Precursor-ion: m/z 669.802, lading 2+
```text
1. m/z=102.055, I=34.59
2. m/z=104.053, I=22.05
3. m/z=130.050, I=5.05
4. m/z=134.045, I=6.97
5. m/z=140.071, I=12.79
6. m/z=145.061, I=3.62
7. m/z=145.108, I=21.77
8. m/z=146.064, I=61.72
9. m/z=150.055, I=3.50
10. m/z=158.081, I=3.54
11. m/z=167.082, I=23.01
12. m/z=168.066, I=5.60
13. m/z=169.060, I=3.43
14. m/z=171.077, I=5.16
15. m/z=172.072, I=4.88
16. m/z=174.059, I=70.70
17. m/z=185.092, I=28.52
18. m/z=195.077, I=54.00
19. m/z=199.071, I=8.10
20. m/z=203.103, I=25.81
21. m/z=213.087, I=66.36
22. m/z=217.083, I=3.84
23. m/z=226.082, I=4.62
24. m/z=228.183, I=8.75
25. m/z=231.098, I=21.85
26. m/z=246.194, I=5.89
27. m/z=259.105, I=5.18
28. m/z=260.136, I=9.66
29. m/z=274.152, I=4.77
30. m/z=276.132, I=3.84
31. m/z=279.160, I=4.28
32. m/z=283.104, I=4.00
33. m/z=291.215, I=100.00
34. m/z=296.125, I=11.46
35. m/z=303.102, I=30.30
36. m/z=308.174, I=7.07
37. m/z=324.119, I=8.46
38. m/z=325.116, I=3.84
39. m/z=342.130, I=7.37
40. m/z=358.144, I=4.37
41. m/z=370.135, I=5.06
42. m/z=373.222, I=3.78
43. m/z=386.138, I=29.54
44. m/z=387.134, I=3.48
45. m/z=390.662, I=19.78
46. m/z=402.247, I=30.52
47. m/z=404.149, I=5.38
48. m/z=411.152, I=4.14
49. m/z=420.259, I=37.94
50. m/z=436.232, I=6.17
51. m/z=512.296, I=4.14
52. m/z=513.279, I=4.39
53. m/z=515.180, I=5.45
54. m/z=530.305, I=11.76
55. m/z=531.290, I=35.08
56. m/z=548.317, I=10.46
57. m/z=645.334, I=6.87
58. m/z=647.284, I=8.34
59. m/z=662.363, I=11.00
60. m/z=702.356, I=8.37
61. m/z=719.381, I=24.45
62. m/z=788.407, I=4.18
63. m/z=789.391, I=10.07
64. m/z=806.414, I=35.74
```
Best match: [Acetyl]-METESGNQEK[iTRAQ4plex]
Probability: 0.99
Modified residues: acetylation on the N-terminus and an iTRAQ 4-plex tag on K10
Molecular formula: C50[13C]3H87N14[15N]O23S
Intensity explained: 71%
Backbone bonds with an ion: 9 of 9
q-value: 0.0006
From protein: La-related protein 7 (LARP7, Q4G0J3)
Protein's organism: Homo sapiens
Measured neutral mass: 1337.589 Da
Peak assignments:
```text
1. m/z=102.055, I=34.59 (immonium E)
2. m/z=104.053, I=22.05 (immonium M)
3. m/z=130.050, I=5.05 (?)
4. m/z=134.045, I=6.97 (?)
5. m/z=140.071, I=12.79 (?)
6. m/z=145.061, I=3.62 (int(SG))
7. m/z=145.108, I=21.77 (intact tag)
8. m/z=146.064, I=61.72 (a1)
9. m/z=150.055, I=3.50 (?)
10. m/z=158.081, I=3.54 (?)
11. m/z=167.082, I=23.01 (?)
12. m/z=168.066, I=5.60 (?)
13. m/z=169.060, I=3.43 (?)
14. m/z=171.077, I=5.16 (?)
15. m/z=172.072, I=4.88 (int(GN))
16. m/z=174.059, I=70.70 (b1)
17. m/z=185.092, I=28.52 (?)
18. m/z=195.077, I=54.00 (?)
19. m/z=199.071, I=8.10 (int(ES-H2O))
20. m/z=203.103, I=25.81 (int(ET-CO))
21. m/z=213.087, I=66.36 (int(ET-H2O))
22. m/z=217.083, I=3.84 (int(ES))
23. m/z=226.082, I=4.62 (?)
24. m/z=228.183, I=8.75 (?)
25. m/z=231.098, I=21.85 (int(ET))
26. m/z=246.194, I=5.89 (?)
27. m/z=259.105, I=5.18 (int(SGN))
28. m/z=260.136, I=9.66 (?)
29. m/z=274.152, I=4.77 (?)
30. m/z=276.132, I=3.84 (?)
31. m/z=279.160, I=4.28 (?)
32. m/z=283.104, I=4.00 (?)
33. m/z=291.215, I=100.00 (y1)
34. m/z=296.125, I=11.46 (?)
35. m/z=303.102, I=30.30 (b2)
36. m/z=308.174, I=7.07 (?)
37. m/z=324.119, I=8.46 (?)
38. m/z=325.116, I=3.84 (?)
39. m/z=342.130, I=7.37 (?)
40. m/z=358.144, I=4.37 (?)
41. m/z=370.135, I=5.06 (?)
42. m/z=373.222, I=3.78 (?)
43. m/z=386.138, I=29.54 (b3-H2O)
44. m/z=387.134, I=3.48 (?)
45. m/z=390.662, I=19.78 (?)
46. m/z=402.247, I=30.52 (y2-H2O)
47. m/z=404.149, I=5.38 (b3)
48. m/z=411.152, I=4.14 (?)
49. m/z=420.259, I=37.94 (y2)
50. m/z=436.232, I=6.17 (?)
51. m/z=512.296, I=4.14 (?)
52. m/z=513.279, I=4.39 (?)
53. m/z=515.180, I=5.45 (b4-H2O)
54. m/z=530.305, I=11.76 (y3-H2O)
55. m/z=531.290, I=35.08 (y3-NH3)
56. m/z=548.317, I=10.46 (y3)
57. m/z=645.334, I=6.87 (y4-NH3)
58. m/z=647.284, I=8.34 (?)
59. m/z=662.363, I=11.00 (y4)
60. m/z=702.356, I=8.37 (y5-NH3)
61. m/z=719.381, I=24.45 (y5)
62. m/z=788.407, I=4.18 (y6-H2O)
63. m/z=789.391, I=10.07 (y6-NH3)
64. m/z=806.414, I=35.74 (y6)
```

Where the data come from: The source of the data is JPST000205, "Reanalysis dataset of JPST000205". The sample is from Homo sapiens. Conditions of this sample: strain: HCT116; material: cells; health: colorectal cancer; itraq mix: metastatic clone (116, 117) vs non-metastatic parent clone (114, 115). Cleaved with trypsin. The data come from LTQ Orbitrap Velos.